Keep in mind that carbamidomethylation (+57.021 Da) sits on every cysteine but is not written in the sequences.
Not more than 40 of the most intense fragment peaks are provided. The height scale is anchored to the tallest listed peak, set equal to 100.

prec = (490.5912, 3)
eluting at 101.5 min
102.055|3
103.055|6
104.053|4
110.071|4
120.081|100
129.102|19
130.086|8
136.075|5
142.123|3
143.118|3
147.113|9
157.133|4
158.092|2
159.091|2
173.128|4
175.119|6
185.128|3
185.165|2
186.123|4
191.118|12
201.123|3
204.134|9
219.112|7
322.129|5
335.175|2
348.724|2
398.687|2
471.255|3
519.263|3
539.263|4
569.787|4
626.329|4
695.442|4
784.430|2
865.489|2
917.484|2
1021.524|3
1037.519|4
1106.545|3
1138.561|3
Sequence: FALTNLRDFGMGK, very high, 99%
Modifications: none; Calculated mass: 1468.7497 Da; Error: +1.4 ppm; Explained intensity: 74%; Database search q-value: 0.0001; Order taken from the database: F1-A2, N5-D8, F9-G10
Fragment matches: 104.053 M immonium | 120.081 F immonium | 129.102 y1-H2O | 130.086 y1-NH3 | 147.113 y1 | 157.133 internal AL-CO | 185.128 internal AL | 186.123 y2-H2O | 191.118 a2 | 204.134 y2 | 219.112 b2 | 335.175 y3 | 519.263 y9^2+ | 539.263 y5 | 569.787 y10^2+ | 626.329 y11^2+ | 1037.519 y9 | 1138.561 y10

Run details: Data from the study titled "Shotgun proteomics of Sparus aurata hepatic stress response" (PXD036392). Origin (species): Sparus aurata. Recorded for this sample: material: liver; trial: overcrowding; time: 54 days. The proteins underwent trypsin digestion. The mass spectrometer was Q Exactive.